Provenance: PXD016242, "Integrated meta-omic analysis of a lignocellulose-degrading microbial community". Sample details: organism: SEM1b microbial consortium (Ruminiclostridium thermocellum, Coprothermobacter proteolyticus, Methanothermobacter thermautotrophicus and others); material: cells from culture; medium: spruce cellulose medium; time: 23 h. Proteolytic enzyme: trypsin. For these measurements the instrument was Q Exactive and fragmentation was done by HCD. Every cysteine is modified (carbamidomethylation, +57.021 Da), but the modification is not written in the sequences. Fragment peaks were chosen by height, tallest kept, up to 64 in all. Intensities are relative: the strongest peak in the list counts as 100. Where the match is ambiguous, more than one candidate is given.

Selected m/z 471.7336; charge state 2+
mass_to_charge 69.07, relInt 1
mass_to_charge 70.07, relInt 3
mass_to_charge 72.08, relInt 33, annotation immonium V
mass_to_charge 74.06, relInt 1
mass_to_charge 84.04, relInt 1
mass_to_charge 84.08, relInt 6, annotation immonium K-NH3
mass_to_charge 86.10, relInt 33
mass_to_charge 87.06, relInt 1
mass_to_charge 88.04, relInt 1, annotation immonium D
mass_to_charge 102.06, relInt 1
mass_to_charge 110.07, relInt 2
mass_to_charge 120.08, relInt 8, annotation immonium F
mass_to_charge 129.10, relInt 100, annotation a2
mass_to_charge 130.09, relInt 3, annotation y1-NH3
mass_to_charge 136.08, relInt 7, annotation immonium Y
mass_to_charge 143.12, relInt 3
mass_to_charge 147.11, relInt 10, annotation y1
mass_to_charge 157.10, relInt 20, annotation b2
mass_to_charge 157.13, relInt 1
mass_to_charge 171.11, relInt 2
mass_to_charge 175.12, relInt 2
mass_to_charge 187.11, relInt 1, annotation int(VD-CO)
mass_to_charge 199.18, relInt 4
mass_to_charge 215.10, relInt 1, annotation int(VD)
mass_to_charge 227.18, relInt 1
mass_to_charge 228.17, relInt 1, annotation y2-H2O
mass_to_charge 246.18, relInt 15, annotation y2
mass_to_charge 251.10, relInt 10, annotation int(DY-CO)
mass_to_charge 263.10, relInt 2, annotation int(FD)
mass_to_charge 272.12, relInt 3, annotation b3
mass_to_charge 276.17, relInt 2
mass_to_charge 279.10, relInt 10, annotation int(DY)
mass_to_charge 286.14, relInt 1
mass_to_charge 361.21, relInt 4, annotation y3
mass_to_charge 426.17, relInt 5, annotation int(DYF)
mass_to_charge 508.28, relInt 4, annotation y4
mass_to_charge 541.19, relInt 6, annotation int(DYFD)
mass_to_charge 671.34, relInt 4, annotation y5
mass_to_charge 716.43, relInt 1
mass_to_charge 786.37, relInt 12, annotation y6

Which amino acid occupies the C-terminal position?
K = lysine.

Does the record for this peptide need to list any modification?
No, none to report.

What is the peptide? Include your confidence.
GVDYFDVK - 0.99

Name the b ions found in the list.
b2 and b3.

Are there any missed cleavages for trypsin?
No missed sites.

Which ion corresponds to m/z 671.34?
m/z 671.34, ion y5, the last 5 residues (YFDVK), charge 1+.